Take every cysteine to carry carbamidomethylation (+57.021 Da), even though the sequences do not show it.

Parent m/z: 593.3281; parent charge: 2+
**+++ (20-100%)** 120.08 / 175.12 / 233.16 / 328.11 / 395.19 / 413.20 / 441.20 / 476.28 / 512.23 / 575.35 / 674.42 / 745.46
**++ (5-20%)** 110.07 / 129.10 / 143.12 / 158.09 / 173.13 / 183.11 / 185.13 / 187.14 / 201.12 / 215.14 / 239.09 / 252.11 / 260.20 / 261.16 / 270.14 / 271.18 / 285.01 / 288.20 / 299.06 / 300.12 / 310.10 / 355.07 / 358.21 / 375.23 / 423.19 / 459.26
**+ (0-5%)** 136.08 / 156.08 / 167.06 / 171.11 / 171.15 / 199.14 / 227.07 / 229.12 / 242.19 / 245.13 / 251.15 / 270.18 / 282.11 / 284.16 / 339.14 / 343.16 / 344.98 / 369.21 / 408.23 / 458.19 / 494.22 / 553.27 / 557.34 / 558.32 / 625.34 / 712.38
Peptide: [Gln->pyro-Glu]-QDTLAVVTSLR (secure)
Mods: cyclisation to pyroglutamate on the N-terminus
Chemical formula: C51H88N14O18
Precursor error: +1.3 ppm
Backbone bonds with an ion: 9 of 10
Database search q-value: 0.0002
Order taken from the database: Q1-D2
Peak annotations:
int AV-CO: 143.12
y1-NH3: 158.09
int AV: 171.11
int VV-CO: 171.15
int VT-CO: 173.13
y1: 175.12
int VT-H2O: 183.11
int LA: 185.13
int TL-CO: 187.14
int VV: 199.14
int VT: 201.12
int TL: 215.14
b2: 227.07
int AVV: 270.18
y2-NH3: 271.18
y2: 288.20
a3: 300.12
b3-H2O: 310.10
b3: 328.11
y3-NH3: 358.21
y3: 375.23
a4: 413.20
b4-H2O: 423.19
b4: 441.20
y4-NH3: 459.26
y4: 476.28
b5-H2O: 494.22
b5: 512.23
y5-H2O: 557.34
y5-NH3: 558.32
y5: 575.35
y6: 674.42
y7: 745.46

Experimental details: Species: Synechococcus elongatus PCC 7942 = FACHB-805. Experimental condition: strain: PCC 7942; material: isolated thylakoid membranes; genotype: wild type; medium: BG11; treatment: growth light (40 µmol photons m-2 s-1); time: 14 days. Proteins were cut into peptides with trypsin. The mass spectrometer used for acquisition was Q Exactive.